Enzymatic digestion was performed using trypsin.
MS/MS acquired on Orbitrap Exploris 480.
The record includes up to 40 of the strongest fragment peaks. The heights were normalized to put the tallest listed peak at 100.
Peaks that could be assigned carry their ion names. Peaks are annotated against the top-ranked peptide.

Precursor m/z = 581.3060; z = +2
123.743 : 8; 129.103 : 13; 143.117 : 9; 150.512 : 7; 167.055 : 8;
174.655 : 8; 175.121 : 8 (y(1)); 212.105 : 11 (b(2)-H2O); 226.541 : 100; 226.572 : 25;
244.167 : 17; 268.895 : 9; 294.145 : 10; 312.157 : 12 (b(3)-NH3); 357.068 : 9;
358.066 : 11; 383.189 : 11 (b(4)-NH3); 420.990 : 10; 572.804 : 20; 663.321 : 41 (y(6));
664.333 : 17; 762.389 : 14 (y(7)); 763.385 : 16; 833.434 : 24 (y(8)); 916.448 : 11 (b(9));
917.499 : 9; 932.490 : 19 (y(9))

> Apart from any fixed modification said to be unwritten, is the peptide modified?
Yes, as follows: carbamidomethylation on C7.

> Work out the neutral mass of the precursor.
Computed: 1160.597 Da. Method: (m/z − 1.00728) × 2.

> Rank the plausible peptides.
QTVAVGC(+57.02)SLAR
Confidence: confident, 99%
Lower-ranked matches: n/a